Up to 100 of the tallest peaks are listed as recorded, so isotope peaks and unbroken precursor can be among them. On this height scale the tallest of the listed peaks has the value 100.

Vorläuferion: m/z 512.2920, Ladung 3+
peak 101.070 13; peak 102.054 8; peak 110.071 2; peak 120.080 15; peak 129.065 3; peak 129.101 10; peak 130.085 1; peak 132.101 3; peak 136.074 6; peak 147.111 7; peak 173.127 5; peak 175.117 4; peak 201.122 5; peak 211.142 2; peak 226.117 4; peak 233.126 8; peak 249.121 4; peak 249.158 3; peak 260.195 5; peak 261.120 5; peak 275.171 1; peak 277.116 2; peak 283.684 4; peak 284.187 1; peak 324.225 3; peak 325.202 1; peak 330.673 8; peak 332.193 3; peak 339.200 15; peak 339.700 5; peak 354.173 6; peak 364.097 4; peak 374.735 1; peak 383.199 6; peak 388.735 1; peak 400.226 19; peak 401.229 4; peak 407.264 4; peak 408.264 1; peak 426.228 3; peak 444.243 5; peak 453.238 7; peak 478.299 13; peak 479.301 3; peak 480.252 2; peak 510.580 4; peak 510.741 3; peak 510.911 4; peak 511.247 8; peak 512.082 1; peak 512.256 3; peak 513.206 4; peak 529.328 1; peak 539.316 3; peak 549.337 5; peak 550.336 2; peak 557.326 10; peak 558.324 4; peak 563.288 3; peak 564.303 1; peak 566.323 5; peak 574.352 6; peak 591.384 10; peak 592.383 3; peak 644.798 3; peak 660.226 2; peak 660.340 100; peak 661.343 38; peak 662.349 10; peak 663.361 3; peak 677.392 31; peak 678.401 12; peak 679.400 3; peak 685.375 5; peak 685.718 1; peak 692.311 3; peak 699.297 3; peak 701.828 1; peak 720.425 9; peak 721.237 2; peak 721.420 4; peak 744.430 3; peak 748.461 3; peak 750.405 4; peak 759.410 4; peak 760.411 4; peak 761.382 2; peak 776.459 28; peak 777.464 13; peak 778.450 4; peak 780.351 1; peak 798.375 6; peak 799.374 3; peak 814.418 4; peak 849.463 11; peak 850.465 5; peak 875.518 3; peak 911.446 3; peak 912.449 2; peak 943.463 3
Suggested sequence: LPIPQQVVPYPQR (prob. 0.99)
PTMs: none
Precursor mass error: -8.2 ppm
Matched intensity: 56%
Bond coverage: 9 of 12
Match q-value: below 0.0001
From protein: Beta-casein (CSN2, P05814)
Organism: Homo sapiens
Measured neutral mass: 1533.854 Da
Ion assignments:
* 175.117 = y(1)
* 400.226 = y(3)
* 563.288 = y(4)
* 660.340 = y(5)
* 330.673 = y(5)^2+
* 759.410 = y(6)
* 211.142 = b(2)
* 324.225 = b(3)
* 549.337 = b(5)
* 677.392 = b(6)
* 776.459 = b(7)
* 383.199 = y(3)-NH3
* 748.461 = a(7)
* 226.117 = internal-PQ
* 233.126 = internal-PY-CO
* 261.120 = internal-PY
* 339.200 = internal-IPQ
* 354.173 = internal-PQQ
* 453.238 = internal-PQQV
* 101.070 = Q immonium
* 136.074 = Y immonium
* 401.229 = y(3) 13C
* 550.336 = b(5) 13C
* 661.343 = y(5) 13C
* 662.349 = y(5) 13C2
* 678.401 = b(6) 13C
* 679.400 = b(6) 13C2
* 760.411 = y(6) 13C
* 777.464 = b(7) 13C
Probably co-isolated: KVESLQEEIAFLK [z=3] - y(1) 147.111, y(2) 260.195, y(3) 407.264, b(4) 444.243, y(4) 478.299, b(5) 557.326, y(5) 591.384, y(6) 720.425, b(7) 814.418, y(7) 849.463, b(8) 943.463

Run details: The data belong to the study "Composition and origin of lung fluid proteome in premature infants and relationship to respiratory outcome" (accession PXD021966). The material is from Homo sapiens. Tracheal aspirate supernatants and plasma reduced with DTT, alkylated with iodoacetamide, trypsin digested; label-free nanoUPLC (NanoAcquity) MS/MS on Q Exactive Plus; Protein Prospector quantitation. Sample details: material: tracheal aspirate; clinical group: intubated premature infant with lung injury. The sample was digested using trypsin. Spectra were acquired by HCD fragmentation.